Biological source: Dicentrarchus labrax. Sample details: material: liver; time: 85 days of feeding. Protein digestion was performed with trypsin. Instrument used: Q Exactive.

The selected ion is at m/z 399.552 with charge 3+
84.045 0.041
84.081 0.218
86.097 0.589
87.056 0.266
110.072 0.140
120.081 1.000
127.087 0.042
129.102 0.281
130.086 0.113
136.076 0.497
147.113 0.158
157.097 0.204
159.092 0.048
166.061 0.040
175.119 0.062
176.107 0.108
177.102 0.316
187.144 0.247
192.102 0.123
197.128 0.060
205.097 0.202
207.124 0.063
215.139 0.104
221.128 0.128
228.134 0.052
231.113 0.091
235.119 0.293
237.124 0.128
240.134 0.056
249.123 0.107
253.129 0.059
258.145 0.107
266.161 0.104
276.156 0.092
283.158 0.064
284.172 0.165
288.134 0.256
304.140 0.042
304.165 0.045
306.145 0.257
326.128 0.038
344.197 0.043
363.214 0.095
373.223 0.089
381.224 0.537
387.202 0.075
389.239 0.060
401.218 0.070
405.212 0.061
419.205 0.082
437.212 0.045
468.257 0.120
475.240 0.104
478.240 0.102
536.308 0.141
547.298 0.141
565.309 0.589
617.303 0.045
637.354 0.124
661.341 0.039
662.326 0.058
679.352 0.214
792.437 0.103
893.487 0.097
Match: VGFTLNPSPHK
Match probability: 0.99
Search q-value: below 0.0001 | Neutral mass: 1195.634 Da | Residues whose order the peaks leave open: V1-G2
Peak identities: 84.081 is imm. K-NH3 | 86.097 is imm. L/I | 87.056 is imm. N | 110.072 is imm. H | 120.081 is imm. F | 129.102 is a2 | 130.086 is y1-NH3 | 147.113 is y1 | 157.097 is b2 | 177.102 is int GF-CO | 187.144 is int TL-CO | 197.128 is int TL-H2O | 205.097 is int GF | 207.124 is int PH-CO | 215.139 is int TL | 221.128 is int FT-CO | 228.134 is int LN | 231.113 is int FT-H2O | 235.119 is int PH | 249.123 is int FT | 266.161 is y2-H2O | 283.158 is y5(2+) | 284.172 is y2 | 288.134 is int GFT-H2O | 304.165 is b3 | 306.145 is int GFT | 363.214 is y3-H2O | 381.224 is y3 | 387.202 is b4-H2O | 405.212 is b4 | 419.205 is int PSPH | 468.257 is y4 | 547.298 is y5-H2O | 565.309 is y5 | 661.341 is y6-H2O | 662.326 is y6-NH3 | 679.352 is y6 | 792.437 is y7 | 893.487 is y8